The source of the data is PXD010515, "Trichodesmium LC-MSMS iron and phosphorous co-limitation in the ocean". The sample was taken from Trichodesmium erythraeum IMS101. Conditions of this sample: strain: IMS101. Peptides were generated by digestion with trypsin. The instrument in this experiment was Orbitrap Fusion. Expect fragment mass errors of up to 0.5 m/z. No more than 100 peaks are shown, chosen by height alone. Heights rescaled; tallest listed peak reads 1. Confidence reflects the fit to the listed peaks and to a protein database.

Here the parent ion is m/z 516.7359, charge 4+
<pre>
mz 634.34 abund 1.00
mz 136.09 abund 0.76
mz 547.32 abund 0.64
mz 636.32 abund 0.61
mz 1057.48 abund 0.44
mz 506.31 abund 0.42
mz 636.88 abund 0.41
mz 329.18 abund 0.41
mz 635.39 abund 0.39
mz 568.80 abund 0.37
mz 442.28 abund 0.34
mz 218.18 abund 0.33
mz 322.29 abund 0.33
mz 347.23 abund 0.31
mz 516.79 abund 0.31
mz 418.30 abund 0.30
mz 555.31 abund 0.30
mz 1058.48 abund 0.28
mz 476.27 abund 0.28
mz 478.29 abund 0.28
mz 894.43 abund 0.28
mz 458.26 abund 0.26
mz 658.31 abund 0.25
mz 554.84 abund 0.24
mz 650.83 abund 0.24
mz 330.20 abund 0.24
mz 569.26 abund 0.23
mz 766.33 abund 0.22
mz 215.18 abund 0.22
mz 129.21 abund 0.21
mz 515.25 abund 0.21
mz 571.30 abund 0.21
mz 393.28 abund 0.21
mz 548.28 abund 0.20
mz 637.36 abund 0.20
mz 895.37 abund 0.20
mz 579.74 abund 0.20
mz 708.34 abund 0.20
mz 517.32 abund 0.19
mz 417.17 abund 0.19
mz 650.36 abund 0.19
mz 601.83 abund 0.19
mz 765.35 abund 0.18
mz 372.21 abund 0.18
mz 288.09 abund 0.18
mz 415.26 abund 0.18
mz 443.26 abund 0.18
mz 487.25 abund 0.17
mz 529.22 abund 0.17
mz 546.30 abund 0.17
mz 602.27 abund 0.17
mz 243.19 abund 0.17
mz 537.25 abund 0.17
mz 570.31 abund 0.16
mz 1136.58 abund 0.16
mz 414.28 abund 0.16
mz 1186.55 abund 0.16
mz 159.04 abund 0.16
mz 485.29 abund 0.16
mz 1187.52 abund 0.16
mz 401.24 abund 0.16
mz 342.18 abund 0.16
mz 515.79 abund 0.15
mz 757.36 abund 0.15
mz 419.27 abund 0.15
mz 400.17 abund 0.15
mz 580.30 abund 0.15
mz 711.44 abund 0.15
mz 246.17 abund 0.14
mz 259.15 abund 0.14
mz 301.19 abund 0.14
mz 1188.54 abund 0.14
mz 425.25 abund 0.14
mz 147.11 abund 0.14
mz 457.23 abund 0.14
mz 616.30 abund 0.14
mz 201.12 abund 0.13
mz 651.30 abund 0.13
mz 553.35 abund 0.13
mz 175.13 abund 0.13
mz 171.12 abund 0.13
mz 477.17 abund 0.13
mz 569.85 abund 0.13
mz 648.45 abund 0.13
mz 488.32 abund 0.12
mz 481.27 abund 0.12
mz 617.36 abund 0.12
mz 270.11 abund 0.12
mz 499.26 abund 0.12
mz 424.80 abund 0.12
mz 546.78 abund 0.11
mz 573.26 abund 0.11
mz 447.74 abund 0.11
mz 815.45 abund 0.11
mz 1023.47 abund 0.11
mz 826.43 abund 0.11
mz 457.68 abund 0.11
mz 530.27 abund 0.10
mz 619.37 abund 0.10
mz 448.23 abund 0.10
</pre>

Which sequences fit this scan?
IEKDTDRDYYMSAEEAK [high, 99%]

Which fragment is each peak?
136.09 Imm-Y
147.11 y1
201.12 y2-NH3
215.18 a2
218.18 y2
243.19 b2
329.18 y3-H2O
347.23 y3
458.26 y4-H2O or a4
476.27 y4
487.25 b8²⁺
546.30 y9²⁺
547.32 y5
548.28 y5 isotope
568.80 b9²⁺
616.30 y6-H2O or b15³⁺
634.34 y6
635.39 y6 isotope
650.36 b10²⁺
765.35 y7
1136.58 b9

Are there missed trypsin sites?
Missed sites: 2, after K3 and R7.